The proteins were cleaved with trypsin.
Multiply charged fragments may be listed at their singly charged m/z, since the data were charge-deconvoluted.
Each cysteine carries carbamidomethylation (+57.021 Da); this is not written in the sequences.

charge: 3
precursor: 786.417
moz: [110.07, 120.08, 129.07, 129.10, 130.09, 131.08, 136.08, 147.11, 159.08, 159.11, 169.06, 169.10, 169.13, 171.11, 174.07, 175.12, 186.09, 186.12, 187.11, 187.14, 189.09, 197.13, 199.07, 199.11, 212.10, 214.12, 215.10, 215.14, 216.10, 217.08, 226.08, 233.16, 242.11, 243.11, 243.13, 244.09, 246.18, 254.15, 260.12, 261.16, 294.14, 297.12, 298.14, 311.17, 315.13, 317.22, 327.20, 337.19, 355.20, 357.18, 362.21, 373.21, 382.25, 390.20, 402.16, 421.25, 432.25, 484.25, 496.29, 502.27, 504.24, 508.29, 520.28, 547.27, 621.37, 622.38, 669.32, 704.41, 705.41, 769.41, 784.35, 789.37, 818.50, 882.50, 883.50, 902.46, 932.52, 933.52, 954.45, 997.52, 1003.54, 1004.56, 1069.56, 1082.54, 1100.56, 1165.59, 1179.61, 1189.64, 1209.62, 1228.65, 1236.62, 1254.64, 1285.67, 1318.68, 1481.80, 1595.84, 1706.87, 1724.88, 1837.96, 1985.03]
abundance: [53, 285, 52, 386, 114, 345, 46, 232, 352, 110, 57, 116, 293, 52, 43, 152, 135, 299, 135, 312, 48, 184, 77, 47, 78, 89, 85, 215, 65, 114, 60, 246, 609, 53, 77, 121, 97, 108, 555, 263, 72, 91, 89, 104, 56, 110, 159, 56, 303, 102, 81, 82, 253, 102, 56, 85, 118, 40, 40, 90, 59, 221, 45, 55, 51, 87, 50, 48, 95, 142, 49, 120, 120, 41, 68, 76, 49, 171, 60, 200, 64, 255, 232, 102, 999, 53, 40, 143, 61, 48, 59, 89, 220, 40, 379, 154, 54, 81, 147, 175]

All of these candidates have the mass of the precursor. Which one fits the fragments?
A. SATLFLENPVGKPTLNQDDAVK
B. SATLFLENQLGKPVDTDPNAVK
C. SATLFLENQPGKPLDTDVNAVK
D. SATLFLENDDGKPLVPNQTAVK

The answer is A.

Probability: 99%
Annotated peaks: y1 at 147.11, y2 at 246.18, y3 at 317.22, y3(2+) at 159.11, y4 at 432.25, y5 at 547.27, y7 at 789.37, y8 at 902.46, y10 at 1100.56, y11 at 1228.65, y12 at 1285.67, y14 at 1481.80, y15 at 1595.84, y16 at 1724.88, y17 at 1837.96, y18 at 1985.03, b2 at 159.08, b3 at 260.12, b4 at 373.21, b5 at 520.28, y1-H2O at 129.10, y1-NH3 at 130.09, y10-H2O at 1082.54, y16-H2O at 1706.87, b3-H2O at 242.11, b4-H2O at 355.20, b5-H2O at 502.27, a2 at 131.08, internal PV-CO at 169.13, internal AV at 171.11, internal GK at 186.12, internal TL-CO at 187.14, internal PV at 197.13, internal PT at 199.11, internal NP at 212.10, internal TL at 215.14, internal EN-CO at 216.10, internal EN-H2O at 226.08, internal LF-CO at 233.16, internal LE at 243.13, internal EN at 244.09, internal PVG at 254.15, internal LF at 261.16, internal NPV at 311.17, internal KPT at 327.20, internal LEN at 357.18, internal TLF at 362.21, internal PVGK at 382.25, internal FLE at 390.20, internal FLEN at 504.24, internal PTLNQD at 669.32, immonium F at 120.08